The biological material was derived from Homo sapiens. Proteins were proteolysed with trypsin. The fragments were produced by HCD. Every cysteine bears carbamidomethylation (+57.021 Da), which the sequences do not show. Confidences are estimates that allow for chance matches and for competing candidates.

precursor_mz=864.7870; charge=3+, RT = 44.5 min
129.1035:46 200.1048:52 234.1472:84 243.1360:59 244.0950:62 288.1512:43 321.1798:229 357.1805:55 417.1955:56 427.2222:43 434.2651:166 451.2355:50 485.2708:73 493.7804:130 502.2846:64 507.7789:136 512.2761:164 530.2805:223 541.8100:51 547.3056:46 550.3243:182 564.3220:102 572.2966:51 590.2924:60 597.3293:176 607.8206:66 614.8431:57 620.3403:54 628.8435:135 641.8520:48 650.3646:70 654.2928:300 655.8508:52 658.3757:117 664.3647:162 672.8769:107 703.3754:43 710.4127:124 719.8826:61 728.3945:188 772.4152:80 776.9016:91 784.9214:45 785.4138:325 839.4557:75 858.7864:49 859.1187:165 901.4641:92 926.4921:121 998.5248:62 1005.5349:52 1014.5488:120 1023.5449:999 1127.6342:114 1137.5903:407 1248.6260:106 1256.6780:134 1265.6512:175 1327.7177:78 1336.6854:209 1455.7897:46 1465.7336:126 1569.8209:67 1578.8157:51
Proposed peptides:
  MREIKNELLQ(deam)AQNPSELYLSSK (0.99)
Molecular formula: C112H186N30O38S
Precursor error: +4.9 ppm
Bond coverage: 19 of 21
Protein: BAG family molecular chaperone regulator 5 (BAG5, Q9UL15)
Order not fixed by the main ion series: M1-R2, S21-K22
Peak assignments: y(2) at 234.1472, y(3) at 321.1798, y(4) at 434.2651, y(5) at 597.3293, y(6) at 710.4127, y(7) at 839.4557, y(8) at 926.4921, y(9) at 1023.5449, y(9)^2 at 512.2761, y(10) at 1137.5903, y(11) at 1265.6512, y(12) at 1336.6854, y(13) at 1465.7336, y(14) at 1578.8157, b(2) at 288.1512, b(3) at 417.1955, b(4) at 530.2805, b(5) at 658.3757, b(6) at 772.4152, b(7) at 901.4641, b(7)^2 at 451.2355, b(8) at 1014.5488, b(8)^2 at 507.7789, b(9) at 1127.6342, b(9)^2 at 564.3220, b(10) at 1256.6780, b(10)^2 at 628.8435, b(11) at 1327.7177, b(11)^2 at 664.3647, b(12)^2 at 728.3945, b(13) at 1569.8209, b(13)^2 at 785.4138, b(17)^2 at 998.5248, y(1)-18 at 129.1035, y(9)-18 at 1005.5349, y(11)-17 at 1248.6260, b(11)-17^2 at 655.8508, b(12)-17^2 at 719.8826, b(13)-17^2 at 776.9016, a(4) at 502.2846, precursor-18^3 at 858.7864, precursor-17^3 at 859.1187, int(AQ) at 200.1048, int(EI) at 243.1360, int(NE) at 244.0950, int(NEL) at 357.1805, int(PSEL) at 427.2222, int(PSELYL) at 703.3754